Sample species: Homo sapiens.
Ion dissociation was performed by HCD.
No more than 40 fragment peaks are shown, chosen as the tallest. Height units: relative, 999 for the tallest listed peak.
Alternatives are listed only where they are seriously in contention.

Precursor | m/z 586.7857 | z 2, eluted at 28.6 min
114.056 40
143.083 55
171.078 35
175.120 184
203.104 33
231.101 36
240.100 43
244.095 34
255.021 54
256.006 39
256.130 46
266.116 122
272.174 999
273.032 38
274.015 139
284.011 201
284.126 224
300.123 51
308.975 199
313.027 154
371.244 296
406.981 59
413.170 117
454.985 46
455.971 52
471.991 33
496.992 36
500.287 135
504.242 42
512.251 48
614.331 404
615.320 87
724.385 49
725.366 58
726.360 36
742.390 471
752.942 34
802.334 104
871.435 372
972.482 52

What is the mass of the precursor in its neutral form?
Applying (m/z − 1.00728) × 2 yields 1171.557 Da.

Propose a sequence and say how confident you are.
#1 (+42.01)-ASTEQNEVPR (very high, 99%)

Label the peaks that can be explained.
114.06,b(1)
175.12,y(1)
203.10,internal TE-28
231.10,internal TE
244.10,internal NE
272.17,y(2)
284.13,b(3)-18
371.24,y(3)
413.17,b(4)-18
500.29,y(4)
614.33,y(5)
724.39,y(6)-18
725.37,y(6)-17
742.39,y(6)
802.33,b(7)
871.44,y(7)
972.48,y(8)